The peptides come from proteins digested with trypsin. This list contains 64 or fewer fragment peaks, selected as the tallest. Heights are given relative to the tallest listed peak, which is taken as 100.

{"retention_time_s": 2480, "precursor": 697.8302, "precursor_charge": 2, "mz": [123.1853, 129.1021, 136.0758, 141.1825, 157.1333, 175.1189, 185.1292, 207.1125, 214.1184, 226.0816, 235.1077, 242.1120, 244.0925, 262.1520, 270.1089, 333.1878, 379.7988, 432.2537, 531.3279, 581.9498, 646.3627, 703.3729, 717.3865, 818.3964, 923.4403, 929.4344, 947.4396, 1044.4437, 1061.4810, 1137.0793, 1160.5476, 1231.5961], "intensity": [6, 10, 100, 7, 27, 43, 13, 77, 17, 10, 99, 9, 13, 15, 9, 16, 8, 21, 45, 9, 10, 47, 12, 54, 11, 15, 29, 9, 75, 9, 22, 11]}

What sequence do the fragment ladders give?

The neutral mass calculated from the precursor m/z 697.8302 and charge 2+ is 1393.646 Da.

y-ion series, C-terminus onward, starting at 19.018 (water plus a proton):
y1 175.1189: +156.1011 = R
y2 262.1520: +87.0331 = S
y3 333.1878: +71.0358 = A
y4 432.2537: +99.0659 = V
y5 531.3279: +99.0742 = V
y6 646.3627: +115.0348 = D
y7 703.3729: +57.0102 = G
y8 818.3964: +115.0235 = D
y9 947.4396: +129.0432 = E
y10 1061.4810: +114.0414 = N
y11 1160.5476: +99.0666 = V
y12 1231.5961: +71.0485 = A
From: last y ion; to: whole peptide (MH+); difference: 163.06 = Y

Peptide matched to the spectrum: YAVNEDGDVVASR, computed mass 1393.647 Da.

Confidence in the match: 0.99
Annotated peaks: 136.08 is Imm-Y, 175.12 is y1, 207.11 is a2, 214.12 is internal-VN, 226.08 is internal-NE-H2O, 235.11 is b2, 244.09 is internal-NE, 262.15 is y2, 333.19 is y3, 432.25 is y4, 531.33 is y5, 646.36 is y6, 703.37 is y7, 818.40 is y8, 929.43 is y9-H2O, 947.44 is y9, 1044.44 is b10-H2O, 1061.48 is y10, 1160.55 is y11, 1231.60 is y12